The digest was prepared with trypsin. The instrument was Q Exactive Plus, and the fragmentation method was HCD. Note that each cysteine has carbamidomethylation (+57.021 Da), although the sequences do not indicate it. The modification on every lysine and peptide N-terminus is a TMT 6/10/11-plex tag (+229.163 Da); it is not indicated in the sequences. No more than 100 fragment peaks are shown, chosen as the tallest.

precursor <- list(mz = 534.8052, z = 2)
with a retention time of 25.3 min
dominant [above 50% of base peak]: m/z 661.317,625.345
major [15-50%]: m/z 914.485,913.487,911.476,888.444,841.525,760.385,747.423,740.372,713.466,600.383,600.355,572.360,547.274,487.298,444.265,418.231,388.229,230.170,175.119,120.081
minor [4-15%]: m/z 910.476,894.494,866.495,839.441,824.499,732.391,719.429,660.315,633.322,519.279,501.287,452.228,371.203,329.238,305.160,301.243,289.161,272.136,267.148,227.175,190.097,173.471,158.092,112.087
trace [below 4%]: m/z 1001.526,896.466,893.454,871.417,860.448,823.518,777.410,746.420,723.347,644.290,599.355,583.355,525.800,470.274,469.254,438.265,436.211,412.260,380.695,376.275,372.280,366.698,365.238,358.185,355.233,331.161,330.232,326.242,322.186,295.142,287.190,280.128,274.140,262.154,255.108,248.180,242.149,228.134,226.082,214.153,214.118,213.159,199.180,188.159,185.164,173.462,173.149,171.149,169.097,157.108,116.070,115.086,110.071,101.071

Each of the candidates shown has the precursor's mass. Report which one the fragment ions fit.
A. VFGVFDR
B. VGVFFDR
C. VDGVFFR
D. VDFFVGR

C (VDGVFFR).

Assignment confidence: near certain, 99%
Annotated peaks: 625.345 is y5 | 747.423 is b5 | 175.119 is y1 | 120.081 is immonium F | 600.355 is b4 | 444.265 is b2 | 230.170 is cleaved tag | 572.360 is a4 | 740.372 is y6 | 305.160 is y2-NH3 | 501.287 is b3 | 158.092 is y1-NH3 | 894.494 is b6 | 452.228 is y3-NH3 | 719.429 is a5 | 329.238 is b1 | 301.243 is a1 | 866.495 is a6 | 112.087 is immonium R-NH3 | 322.186 is y2 | 525.800 is p-H2O++ | 469.254 is y3 | 723.347 is y6-NH3 | 157.108 is y1-H2O